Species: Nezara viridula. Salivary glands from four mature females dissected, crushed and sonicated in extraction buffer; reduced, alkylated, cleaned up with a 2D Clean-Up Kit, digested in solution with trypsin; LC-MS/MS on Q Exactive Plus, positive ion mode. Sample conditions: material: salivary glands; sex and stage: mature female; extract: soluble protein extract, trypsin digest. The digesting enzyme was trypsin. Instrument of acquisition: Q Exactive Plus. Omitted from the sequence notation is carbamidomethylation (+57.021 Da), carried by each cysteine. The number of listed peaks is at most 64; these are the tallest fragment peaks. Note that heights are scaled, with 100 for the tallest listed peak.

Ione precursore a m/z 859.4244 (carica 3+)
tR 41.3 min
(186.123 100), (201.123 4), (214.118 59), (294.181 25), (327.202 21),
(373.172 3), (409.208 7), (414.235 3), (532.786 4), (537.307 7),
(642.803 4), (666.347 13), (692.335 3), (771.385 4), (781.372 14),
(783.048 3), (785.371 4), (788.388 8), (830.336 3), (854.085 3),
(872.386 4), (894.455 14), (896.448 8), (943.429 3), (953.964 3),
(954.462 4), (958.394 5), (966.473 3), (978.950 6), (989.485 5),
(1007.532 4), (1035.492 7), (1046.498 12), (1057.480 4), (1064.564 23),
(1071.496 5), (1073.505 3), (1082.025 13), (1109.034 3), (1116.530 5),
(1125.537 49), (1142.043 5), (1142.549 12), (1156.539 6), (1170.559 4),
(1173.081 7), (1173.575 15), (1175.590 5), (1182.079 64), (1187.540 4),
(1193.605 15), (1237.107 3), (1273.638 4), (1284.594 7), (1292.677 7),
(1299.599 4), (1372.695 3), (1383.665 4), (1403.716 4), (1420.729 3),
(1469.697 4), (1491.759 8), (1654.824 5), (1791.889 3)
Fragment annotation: 294.181 [y2 +FK] | 409.208 [y3 +D] | 537.307 [y4 +K] | 666.347 [y5 +E] | 781.372 [y6 +D] | 894.455 [y7 +L] | 1007.532 [y8 +L] | 1064.564 [y9 +G] | 532.786 [y9(2+)] | 1193.605 [y10 +E] | 1292.677 [y11 +V] | 1420.729 [y12 +Q] | 1491.759 [y13 +A] | 1654.824 [y14 +Y] | 1791.889 [y15 +H] | 896.448 [y15(2+)] | 953.964 [y16(2+) +D] | 989.485 [y17(2+) +A] | 1046.498 [y18(2+) +N] | 1082.025 [y19(2+) +A] | 1125.537 [y20(2+) +S] | 1182.079 [y21(2+) +L] | 788.388 [y21(3+)] | 214.118 [b2 +NV] | 327.202 [b3 +L] | 414.235 [b4 +S] | 785.371 [b8] | 1156.539 [b11 +HYA] | 1284.594 [b12 +Q] | 642.803 [b12(2+)] | 1383.665 [b13 +V] | 692.335 [b13(2+)] | 1142.043 [b21(2+)] | 1175.590 [y10-H2O] | 1403.716 [y12-NH3] | 1073.505 [y19-NH3(2+)] | 1116.530 [y20-H2O(2+)] | 1173.081 [y21-H2O(2+)] | 1173.575 [y21-NH3(2+)] | 186.123 [a2] | 201.123 [internal LS] | 373.172 [internal DEK] | 954.462 [y16(2+) M+1] | 1142.549 [b21(2+) M+1]
Interpretation: NVLSANADHYAQVEGLLDEKDFK
Chance of being right: 0.99
Modified residues: none | Elemental formula: C113H174N30O39 | Monoisotopic mass: 2575.2554 Da | Precursor mass error: -1.6 ppm | Matched intensity: 88% | Species: Nezara viridula | Precursor neutral mass: 2575.251 Da